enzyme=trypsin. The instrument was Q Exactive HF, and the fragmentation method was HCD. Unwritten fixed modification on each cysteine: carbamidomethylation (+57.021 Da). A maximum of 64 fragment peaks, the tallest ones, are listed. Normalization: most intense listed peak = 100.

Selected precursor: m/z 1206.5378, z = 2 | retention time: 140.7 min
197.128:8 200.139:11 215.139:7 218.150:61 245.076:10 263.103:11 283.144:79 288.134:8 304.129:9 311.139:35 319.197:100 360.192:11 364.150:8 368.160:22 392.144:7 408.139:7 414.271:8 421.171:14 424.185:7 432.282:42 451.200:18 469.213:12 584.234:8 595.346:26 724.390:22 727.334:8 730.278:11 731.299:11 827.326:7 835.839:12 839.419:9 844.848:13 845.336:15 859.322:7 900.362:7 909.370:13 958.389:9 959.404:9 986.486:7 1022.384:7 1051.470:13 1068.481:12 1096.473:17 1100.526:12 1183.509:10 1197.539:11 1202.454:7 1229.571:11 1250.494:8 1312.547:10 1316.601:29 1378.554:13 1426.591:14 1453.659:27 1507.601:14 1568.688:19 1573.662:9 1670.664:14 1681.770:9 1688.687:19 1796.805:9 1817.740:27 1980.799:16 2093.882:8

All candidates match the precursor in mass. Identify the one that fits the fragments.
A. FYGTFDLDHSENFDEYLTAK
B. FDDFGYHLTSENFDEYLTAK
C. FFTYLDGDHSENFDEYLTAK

A

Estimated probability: 0.99
Fragment assignments:
y2+ 218.15
y3+ 319.20
y4+ 432.28
y5+ 595.35
y6+ 724.39
y7+ 839.42
y8+ 986.49
y9+ 1100.53
y10+ 1229.57
y11+ 1316.60
y12+ 1453.66
y12++ 727.33
y13+ 1568.69
y14+ 1681.77
y15+ 1796.81
y18++ 1051.47
b2+ 311.14
b3+ 368.16
b4+ 469.21
b6+ 731.30
b9+ 1096.47
b10+ 1183.51
b11+ 1312.55
b12+ 1426.59
b13+ 1573.66
b14+ 1688.69
b14++ 844.85
b15+ 1817.74
b15++ 909.37
b16+ 1980.80
b17+ 2093.88
y2-H2O+ 200.14
y4-H2O+ 414.27
b4-H2O+ 451.20
b14-H2O+ 1670.66
b14-H2O++ 835.84
b15-H2O++ 900.36
a2+ 283.14
a9+ 1068.48
precursor-H2O++ 1197.54
internal-LT-H2O 197.13
internal-LT 215.14
internal-DE 245.08
internal-FD 263.10
internal-TFD 364.15
internal-FDE 392.14
internal-DEY 408.14
internal-GTFD 421.17